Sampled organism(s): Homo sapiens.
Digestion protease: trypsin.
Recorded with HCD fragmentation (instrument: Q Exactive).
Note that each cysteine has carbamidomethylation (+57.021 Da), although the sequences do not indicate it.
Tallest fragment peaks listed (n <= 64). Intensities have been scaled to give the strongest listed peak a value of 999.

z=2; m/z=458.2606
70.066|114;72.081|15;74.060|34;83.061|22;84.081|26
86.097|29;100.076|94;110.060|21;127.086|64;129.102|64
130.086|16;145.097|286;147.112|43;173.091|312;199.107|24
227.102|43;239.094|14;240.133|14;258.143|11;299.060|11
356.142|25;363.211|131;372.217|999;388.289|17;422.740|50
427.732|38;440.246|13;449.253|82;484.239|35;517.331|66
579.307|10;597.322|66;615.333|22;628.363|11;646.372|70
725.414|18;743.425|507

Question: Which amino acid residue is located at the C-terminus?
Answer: Lysine (K).

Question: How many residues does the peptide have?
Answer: It contains 8 residues.

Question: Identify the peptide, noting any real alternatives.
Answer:
#1 ATPEEKLK (prob. 99%)

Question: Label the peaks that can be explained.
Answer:
Imm-P 70.066
Imm-T 74.060
Imm-K-NH3 84.081
Imm-L/I 86.097
y(1)-H2O 129.102
y(1)-NH3 130.086
a(2) 145.097
y(1) 147.112
b(2) 173.091
internal TP 199.107
internal PE 227.102
internal EK-H2O 240.133
internal EK 258.143
internal PEE 356.142
y(6)-H2O^2 363.211
y(6)^2 372.217
y(3) 388.289
y(7)^2 422.740
precursor-H2O^2 449.253
internal PEEK 484.239
y(4) 517.331
internal PEEKL 597.322
y(5)-H2O 628.363
y(5) 646.372
y(6)-H2O 725.414
y(6) 743.425